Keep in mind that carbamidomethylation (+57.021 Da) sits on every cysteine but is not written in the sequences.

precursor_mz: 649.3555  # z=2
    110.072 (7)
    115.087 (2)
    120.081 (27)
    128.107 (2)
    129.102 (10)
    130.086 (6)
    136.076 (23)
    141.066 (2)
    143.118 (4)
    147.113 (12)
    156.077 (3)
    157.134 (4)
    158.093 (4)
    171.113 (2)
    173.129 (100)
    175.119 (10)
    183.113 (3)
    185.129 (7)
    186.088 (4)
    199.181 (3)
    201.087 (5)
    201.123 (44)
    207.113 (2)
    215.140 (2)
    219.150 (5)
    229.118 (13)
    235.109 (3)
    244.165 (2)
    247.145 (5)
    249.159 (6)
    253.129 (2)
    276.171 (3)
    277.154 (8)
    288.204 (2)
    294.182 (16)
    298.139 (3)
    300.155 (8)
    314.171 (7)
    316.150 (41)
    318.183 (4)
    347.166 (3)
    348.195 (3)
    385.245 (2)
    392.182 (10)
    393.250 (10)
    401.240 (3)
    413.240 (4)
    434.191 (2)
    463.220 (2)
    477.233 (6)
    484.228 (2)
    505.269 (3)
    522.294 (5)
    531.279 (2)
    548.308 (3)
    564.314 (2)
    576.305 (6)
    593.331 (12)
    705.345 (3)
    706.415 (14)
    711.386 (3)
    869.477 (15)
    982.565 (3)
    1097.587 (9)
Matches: {"SLDLYLAEVFK": "99%"}
Chemical formula: C62H96N12O18
Theoretical neutral mass: 1296.6966 Da
Intensity explained: 83%
Backbone bonds with an ion: 9 of 10
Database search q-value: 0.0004
Neutral mass: 1296.696 Da
Residues the ladder does not order: S1-L2
Interpreted peaks:
120.08: Imm-F
129.10: y1-H2O
130.09: y1-NH3
136.08: Imm-Y
147.11: y1
157.13: LA-CO internal
173.13: a2
183.11: b2-H2O
185.13: LA internal
201.09: AE internal
201.12: b2
219.15: VF-CO internal
229.12: LD internal
247.15: VF internal
276.17: y2-H2O
277.15: y2-NH3
294.18: y2
298.14: b3-H2O
300.16: AEV internal
314.17: LAE internal
316.15: b3
348.20: YLA internal
392.18: DLY internal
393.25: y3
413.24: LAEV internal
477.23: YLAE internal
505.27: y4-NH3
522.29: y4
576.31: y5-NH3
593.33: y5
706.42: y6
869.48: y7
982.57: y8
1097.59: y9

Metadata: The study covers Spodoptera frugiperda and Trichoplusia ni. Recorded for this sample: strain: Sf21; material: cells; extract: tryptic peptides, high pH reversed-phase prefractionated; method: MaxQuant Andromeda peak list, HCD FTMS. Proteolysis was carried out with trypsin. The software merged each recognised isotope cluster into one peak at charge 1.